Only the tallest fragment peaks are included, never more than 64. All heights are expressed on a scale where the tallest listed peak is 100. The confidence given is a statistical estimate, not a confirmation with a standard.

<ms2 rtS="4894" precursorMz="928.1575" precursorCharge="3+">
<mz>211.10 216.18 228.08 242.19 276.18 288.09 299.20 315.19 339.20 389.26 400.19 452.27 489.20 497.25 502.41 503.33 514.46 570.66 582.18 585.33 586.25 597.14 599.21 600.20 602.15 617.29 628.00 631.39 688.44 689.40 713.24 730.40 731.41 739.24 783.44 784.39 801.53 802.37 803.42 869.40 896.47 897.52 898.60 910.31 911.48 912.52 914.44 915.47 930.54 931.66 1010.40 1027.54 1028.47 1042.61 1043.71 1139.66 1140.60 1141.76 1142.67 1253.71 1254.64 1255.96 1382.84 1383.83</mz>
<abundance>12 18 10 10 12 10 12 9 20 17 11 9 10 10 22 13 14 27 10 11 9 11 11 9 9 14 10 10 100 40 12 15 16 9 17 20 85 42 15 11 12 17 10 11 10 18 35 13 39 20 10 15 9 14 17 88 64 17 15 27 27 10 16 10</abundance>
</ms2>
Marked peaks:
y2: 276.18
y3: 389.26
y4: 502.41
y5: 631.39
y6: 688.44
y7: 801.53
y9: 1042.61
y10: 1139.66
y11: 1253.71
y12: 1382.84
b3: 299.20
b4: 400.19
b7: 730.40
b9: 914.44
b10: 1027.54
y8-NH3: 912.52
b5-H2O: 497.25
b6-NH3: 585.33
b9-H2O: 896.47
b8-H2O or y7-H2O: 783.44
b8-NH3 or y7-NH3: 784.39
y6 M+1: 689.40
y7 M+1: 802.37
b9 M+1: 915.47
b10 M+1: 1028.47
y10 M+1: 1140.60
y11 M+1: 1254.64
y12 M+1: 1383.83
Call: AINTDSQALLQSSAENPLQIGELLTR (prob. 99%)
Mods: none | Calculated mass: 2781.4509 Da | Mass error: -0.1 ppm | Intensity explained: 61% | Cleavages seen: 15 of 25 | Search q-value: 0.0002 | Protein's organism: Arabidopsis thaliana | Observed mass: 2781.451 Da | Stretches of unproven order: A1-N3, D5-Q7, A8-L9, Q11-A14, L18-Q19, T25-R26

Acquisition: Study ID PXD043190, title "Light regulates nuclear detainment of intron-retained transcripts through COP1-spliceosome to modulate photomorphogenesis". The sample is from Arabidopsis thaliana. Sample details: genotype: DCS6 overexpression (YFP tag); treatment: immunoprecipitation bait DCS6 (YFP tag). The protein sample was treated with trypsin for digestion. Fragmentation by HCD; spectra measured on Orbitrap Fusion. The fragment scans are low resolution (about ±0.5 m/z).